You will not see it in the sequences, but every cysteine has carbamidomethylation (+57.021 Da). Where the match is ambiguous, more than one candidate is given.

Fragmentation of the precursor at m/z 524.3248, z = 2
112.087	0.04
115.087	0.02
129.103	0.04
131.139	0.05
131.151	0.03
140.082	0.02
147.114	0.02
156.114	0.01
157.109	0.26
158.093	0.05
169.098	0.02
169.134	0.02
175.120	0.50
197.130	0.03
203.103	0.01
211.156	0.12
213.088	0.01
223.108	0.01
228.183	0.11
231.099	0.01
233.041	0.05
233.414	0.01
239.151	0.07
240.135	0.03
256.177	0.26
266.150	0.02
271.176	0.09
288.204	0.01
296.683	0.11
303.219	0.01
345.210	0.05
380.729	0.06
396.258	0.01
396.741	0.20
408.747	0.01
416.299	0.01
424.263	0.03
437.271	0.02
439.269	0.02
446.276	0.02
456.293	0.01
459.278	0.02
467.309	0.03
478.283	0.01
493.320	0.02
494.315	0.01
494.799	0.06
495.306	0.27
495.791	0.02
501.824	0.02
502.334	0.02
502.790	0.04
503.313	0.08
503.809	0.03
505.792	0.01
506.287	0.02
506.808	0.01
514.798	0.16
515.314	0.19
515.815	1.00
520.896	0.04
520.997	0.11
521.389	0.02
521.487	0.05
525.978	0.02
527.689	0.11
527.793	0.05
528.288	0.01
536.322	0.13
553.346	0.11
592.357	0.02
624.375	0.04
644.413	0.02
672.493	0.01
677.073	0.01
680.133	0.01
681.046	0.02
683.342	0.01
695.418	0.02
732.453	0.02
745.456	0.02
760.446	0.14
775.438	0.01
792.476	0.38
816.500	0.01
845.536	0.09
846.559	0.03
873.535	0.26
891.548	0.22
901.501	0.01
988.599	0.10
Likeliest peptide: RVPAAPPALR
Chance of being right: 99%
Calculated monoisotopic mass: 1046.6349 Da; Matched intensity: 75%; Bonds covered: 9 of 9; Observed mass: 1046.635 Da; Order taken from the database: none
What each peak is: 112.087 Imm-R-NH3; 157.109 y1-H2O; 158.093 y1-NH3; 169.098 internal-PA; 169.134 internal-VP-CO; 175.120 y1; 197.130 internal-VP; 228.183 a2; 239.151 b2-NH3; 240.135 internal-PAA; 256.177 b2; 266.150 internal-APP; 271.176 y2-NH3; 288.204 y2; 296.683 b6^2; 345.210 b7^2; 380.729 b8^2; 396.741 y8^2; 424.263 b4; 437.271 b9^2; 439.269 y4-NH3; 446.276 y9^2; 456.293 y4; 467.309 a5; 478.283 b5-NH3; 495.306 b5; 515.314 parent-H2O^2; 515.815 parent-NH3^2; 536.322 y5-NH3; 553.346 y5; 592.357 b6; 624.375 y6; 695.418 y7; 732.453 a8; 760.446 b8; 775.438 y8-NH3; 792.476 y8; 845.536 a9; 873.535 b9; 891.548 y9

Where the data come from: The sample: run type: standard. Ions fragmented via HCD. The sample consists of synthetic peptides.